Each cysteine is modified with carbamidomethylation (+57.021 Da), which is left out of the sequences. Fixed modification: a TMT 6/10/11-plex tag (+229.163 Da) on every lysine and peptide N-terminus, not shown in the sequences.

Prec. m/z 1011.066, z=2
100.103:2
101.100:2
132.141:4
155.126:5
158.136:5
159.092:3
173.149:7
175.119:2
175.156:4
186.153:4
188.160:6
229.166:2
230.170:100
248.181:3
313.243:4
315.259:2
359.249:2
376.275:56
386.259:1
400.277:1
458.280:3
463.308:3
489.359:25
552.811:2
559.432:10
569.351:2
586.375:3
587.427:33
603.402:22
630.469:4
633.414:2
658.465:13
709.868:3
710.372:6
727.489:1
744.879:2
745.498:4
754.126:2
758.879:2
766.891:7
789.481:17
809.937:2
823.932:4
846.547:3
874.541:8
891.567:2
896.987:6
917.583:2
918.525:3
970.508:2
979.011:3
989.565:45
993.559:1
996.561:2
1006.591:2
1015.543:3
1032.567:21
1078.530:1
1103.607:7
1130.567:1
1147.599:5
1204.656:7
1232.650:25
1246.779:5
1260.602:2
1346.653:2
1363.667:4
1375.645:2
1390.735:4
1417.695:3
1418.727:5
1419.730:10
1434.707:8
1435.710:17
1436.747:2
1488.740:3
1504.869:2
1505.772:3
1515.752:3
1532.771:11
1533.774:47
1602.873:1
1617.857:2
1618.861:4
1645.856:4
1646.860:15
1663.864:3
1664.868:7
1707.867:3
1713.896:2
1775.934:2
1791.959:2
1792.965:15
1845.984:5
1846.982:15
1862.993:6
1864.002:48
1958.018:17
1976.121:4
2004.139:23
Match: KASEDNEWNLK
Chance of being right: 0.99
Also possible: none in contention
Modifications: only the fixed ones | Chemical formula: C81[13C]12H148N19[15N]3O27 | From protein: 6-phosphogluconate dehydrogenase, decarboxylating (gnd, Q931R3) | Residues: 341-351 | Taxon: Staphylococcus aureus | Order not fixed by the main ion series: none
Fragment ions:
- 376.28: y1
- 489.36: y2
- 603.40: y3
- 789.48: y4
- 918.53: y5
- 1032.57: y6
- 1147.60: y7
- 1363.67: y9
- 1434.71: y10
- 587.43: b1
- 658.47: b2
- 745.50: b3
- 874.54: b4
- 989.57: b5
- 1103.61: b6
- 1232.65: b7
- 1418.73: b8
- 709.87: b8^2
- 1532.77: b9
- 766.89: b9^2
- 1645.86: b10
- 359.25: y1-NH3
- 586.38: y3-NH3
- 1015.54: y6-NH3
- 1130.57: y7-NH3
- 727.49: b3-H2O
- 1515.75: b9-NH3
- 559.43: a1
- 630.47: a2
- 846.55: a4
- 1204.66: a7
- 1390.74: a8
- 1617.86: a10
- 159.09: immonium W
- 230.17: cleaved tag

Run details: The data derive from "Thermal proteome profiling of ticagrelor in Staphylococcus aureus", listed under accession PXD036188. Sample source (organism): Staphylococcus aureus. Experimental condition: tmt mix: ticagrelor doses and temperatures (2D thermal proteome profiling). Digestion protease: trypsin. MS instrument: Q Exactive.